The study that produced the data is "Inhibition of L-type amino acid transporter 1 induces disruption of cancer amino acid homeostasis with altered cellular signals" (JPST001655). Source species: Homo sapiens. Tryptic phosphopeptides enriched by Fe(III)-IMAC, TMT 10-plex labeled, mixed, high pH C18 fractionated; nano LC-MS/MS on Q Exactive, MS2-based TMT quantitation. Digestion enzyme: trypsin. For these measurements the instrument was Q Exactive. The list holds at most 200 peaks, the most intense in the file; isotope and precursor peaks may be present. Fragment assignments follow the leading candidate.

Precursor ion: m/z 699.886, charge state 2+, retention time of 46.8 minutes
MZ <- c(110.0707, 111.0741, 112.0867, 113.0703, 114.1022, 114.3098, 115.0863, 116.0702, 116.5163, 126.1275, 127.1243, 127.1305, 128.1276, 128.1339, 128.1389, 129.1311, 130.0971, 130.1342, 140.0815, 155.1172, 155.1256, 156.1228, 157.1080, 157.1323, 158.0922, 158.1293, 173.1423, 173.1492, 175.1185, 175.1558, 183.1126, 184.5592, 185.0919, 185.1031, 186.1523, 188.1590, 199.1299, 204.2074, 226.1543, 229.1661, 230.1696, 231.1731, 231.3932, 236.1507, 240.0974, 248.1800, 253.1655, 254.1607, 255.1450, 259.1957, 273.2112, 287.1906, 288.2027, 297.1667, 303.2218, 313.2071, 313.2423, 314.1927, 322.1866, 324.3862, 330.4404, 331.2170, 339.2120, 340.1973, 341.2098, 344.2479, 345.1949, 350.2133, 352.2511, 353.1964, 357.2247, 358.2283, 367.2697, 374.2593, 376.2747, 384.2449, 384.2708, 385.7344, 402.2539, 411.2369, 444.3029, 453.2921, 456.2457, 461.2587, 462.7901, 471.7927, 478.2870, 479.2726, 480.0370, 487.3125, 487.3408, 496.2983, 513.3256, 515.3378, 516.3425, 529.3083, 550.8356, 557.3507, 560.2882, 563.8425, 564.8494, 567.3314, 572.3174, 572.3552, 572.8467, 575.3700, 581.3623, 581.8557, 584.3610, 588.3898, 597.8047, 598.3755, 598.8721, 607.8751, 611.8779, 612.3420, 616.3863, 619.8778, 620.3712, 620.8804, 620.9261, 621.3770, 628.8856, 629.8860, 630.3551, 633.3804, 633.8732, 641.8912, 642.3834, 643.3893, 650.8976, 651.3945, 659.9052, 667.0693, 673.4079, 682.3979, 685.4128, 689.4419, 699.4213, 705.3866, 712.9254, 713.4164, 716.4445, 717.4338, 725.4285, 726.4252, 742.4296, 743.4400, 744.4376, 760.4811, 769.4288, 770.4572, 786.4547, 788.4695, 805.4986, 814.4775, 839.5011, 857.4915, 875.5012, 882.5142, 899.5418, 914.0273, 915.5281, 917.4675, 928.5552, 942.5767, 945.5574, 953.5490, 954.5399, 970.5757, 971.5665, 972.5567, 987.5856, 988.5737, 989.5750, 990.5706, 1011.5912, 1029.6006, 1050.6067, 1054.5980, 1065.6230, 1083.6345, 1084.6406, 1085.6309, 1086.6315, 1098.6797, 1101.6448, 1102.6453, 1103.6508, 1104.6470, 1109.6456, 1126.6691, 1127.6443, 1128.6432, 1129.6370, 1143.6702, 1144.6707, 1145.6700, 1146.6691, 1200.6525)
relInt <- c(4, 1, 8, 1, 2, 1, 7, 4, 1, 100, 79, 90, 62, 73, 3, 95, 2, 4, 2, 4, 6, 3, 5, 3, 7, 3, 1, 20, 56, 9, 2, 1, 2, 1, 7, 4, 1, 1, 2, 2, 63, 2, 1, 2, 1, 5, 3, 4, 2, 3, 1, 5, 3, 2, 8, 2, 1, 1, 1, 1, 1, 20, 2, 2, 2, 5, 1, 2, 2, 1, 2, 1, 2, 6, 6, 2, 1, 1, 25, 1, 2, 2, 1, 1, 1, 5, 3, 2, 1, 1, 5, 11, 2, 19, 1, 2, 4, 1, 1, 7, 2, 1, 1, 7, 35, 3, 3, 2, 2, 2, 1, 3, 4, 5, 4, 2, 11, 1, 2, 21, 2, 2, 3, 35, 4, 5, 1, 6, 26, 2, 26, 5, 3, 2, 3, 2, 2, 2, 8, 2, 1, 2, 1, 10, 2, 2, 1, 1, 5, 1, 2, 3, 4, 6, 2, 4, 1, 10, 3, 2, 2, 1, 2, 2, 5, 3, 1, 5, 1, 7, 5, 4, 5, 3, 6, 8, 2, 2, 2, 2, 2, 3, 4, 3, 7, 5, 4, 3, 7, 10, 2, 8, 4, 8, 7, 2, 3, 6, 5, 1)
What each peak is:
175.1185,y1+ +R
444.3029,y3+ +IR
331.2170,b1+ +(tmt)-T
402.2539,b2+ +A
515.3378,b3+ +I
616.3863,b4+ +T
717.4338,b5+ +T
788.4695,b6+ +A
157.1080,y1-H2O+
158.0922,y1-NH3+
313.2071,y2-H2O+
314.1927,y2-NH3+
513.3256,y4-H3PO4+
584.3610,y5-H3PO4+
685.4128,y6-H3PO4+
786.4547,y7-H3PO4+
899.5418,y8-H3PO4+
384.2449,b2-H2O+
598.3755,b4-H2O+
770.4572,b6-H2O+
857.4915,b7-H3PO4+
970.5757,b8-H3PO4+
1126.6691,b9-H3PO4+
563.8425,b9-H3PO4++
303.2218,a1+
374.2593,a2+
487.3408,a3+
588.3898,a4+
689.4419,a5+
650.8976,precursor-H3PO4++
112.0867,imm(R-NH3)
230.1696,whole tag
126.1275,reporter ion
127.1243,reporter ion
127.1305,reporter ion
128.1276,reporter ion
128.1339,reporter ion
128.1389,reporter ion
129.1311,reporter ion
130.1342,reporter ion
231.1731,whole tag M+1
516.3425,b3+ M+1
651.3945,precursor-H3PO4++ M+1
Candidates, best first:
1. (tmt)-TAITTAS(ph)IRR	high
Theoretical neutral mass: 1397.7595 Da
Intensity explained: 59%
Backbone bonds with an ion: 8 of 9
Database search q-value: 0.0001
Species: Homo sapiens
Neutral mass: 1397.757 Da